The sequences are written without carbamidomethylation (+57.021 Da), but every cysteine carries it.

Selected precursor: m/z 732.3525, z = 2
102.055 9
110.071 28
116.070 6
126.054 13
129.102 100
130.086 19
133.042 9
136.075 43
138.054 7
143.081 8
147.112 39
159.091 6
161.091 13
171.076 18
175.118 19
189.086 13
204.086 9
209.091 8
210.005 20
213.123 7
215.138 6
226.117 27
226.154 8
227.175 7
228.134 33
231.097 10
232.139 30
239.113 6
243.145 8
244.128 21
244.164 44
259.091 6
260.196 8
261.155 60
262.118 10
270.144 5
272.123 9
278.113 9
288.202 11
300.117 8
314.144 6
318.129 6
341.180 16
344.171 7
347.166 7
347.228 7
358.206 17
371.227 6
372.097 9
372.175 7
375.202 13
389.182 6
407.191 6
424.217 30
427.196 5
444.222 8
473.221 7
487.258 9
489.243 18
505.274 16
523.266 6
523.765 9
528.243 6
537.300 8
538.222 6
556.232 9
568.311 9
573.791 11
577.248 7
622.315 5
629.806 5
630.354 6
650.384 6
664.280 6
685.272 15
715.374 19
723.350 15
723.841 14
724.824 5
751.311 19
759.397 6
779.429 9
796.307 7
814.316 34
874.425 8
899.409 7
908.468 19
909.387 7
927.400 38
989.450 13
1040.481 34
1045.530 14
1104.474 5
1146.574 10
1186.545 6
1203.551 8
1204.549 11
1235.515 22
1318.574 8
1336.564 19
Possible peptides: {"STETHEELLYNK": 0.99}
Modified residues: none
Molecular formula: C63H98N16O24
Precursor mass error: -2.4 ppm
Termini: one end was not made by the enzyme
Annotated peaks: 147.112 y1, 261.155 y2, 424.217 y3, 537.300 y4, 650.384 y5, 779.429 y6, 908.468 y7, 1045.530 y8, 523.266 y8^2+, 1146.574 y9, 573.791 y9^2+, 189.086 b2, 318.129 b3, 556.232 b5, 685.272 b6, 814.316 b7, 927.400 b8, 1040.481 b9, 1203.551 b10, 129.102 y1-H2O, 130.086 y1-NH3, 243.145 y2-H2O, 244.128 y2-NH3, 407.191 y3-NH3, 171.076 b2-H2O, 300.117 b3-H2O, 538.222 b5-H2O, 796.307 b7-H2O, 909.387 b8-H2O, 161.091 a2, 528.243 a5, 899.409 a8, 723.350 prec-H2O^2+, 723.841 prec-NH3^2+, 227.175 int. LL, 231.097 int. TE, 239.113 int. TH, 259.091 int. EE, 278.113 int. YN, 372.175 int. EEL, 102.055 Imm-E, 110.071 Imm-H, 136.075 Imm-Y, 1204.549 b10 iso1

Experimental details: Sample species: Actinia fragacea. Conditions of this sample: extract: SDT buffer protein extract, trypsin digest. The peptides result from digestion with trypsin. The instrument was Q Exactive HF.